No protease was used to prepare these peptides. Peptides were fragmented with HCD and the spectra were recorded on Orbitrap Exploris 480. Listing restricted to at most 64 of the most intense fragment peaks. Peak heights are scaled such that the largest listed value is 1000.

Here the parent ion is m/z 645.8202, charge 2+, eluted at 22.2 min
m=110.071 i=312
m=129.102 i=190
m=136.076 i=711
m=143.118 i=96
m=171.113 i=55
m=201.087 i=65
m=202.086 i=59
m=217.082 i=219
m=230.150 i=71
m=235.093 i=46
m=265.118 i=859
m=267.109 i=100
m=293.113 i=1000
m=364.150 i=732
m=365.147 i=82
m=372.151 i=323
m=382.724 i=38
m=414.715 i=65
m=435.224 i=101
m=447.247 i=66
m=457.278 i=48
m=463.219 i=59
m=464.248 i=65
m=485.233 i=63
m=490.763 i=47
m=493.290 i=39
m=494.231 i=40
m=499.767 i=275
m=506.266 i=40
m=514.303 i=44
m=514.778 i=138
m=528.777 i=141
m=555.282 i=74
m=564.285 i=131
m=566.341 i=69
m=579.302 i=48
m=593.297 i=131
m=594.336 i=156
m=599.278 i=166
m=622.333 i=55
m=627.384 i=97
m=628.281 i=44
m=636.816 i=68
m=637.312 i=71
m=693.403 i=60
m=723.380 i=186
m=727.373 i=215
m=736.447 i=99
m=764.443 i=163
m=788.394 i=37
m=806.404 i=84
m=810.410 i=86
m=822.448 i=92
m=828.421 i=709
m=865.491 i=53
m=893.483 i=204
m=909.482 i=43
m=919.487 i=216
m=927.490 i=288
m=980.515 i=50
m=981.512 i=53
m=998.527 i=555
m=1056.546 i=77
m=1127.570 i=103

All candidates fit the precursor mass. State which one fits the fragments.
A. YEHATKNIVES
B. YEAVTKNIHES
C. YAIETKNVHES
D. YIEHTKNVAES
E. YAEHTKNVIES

B. Matched ions (b and y): 10 for A, 21 for B, 8 for C, 6 for D and 10 for E.

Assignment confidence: 99%
Annotated peaks:
110.071  immonium H
136.076  immonium Y
143.118  internal AV-CO
171.113  internal AV
201.087  internal EA
217.082  y2-H2O
230.150  internal TK
235.093  y2
265.118  a2
267.109  internal HE
293.113  b2
364.150  b3
372.151  y3
414.715  y7 2+
435.224  a4
457.278  internal TKNI
463.219  b4
464.248  y8 2+
485.233  y4
490.763  y9-H2O 2+
493.290  internal KNIH
499.767  y9 2+
528.777  b9 2+
555.282  y10-H2O 2+
564.285  y10 2+
593.297  b10 2+
599.278  y5
636.816  p-H2O 2+
637.312  p-NH3 2+
727.373  y6
788.394  b7-H2O
806.404  b7
810.410  y7-H2O
828.421  y7
909.482  y8-H2O
919.487  b8
927.490  y8
980.515  y9-H2O
981.512  y9-H2O M+1
998.527  y9
1056.546  b9
1127.570  y10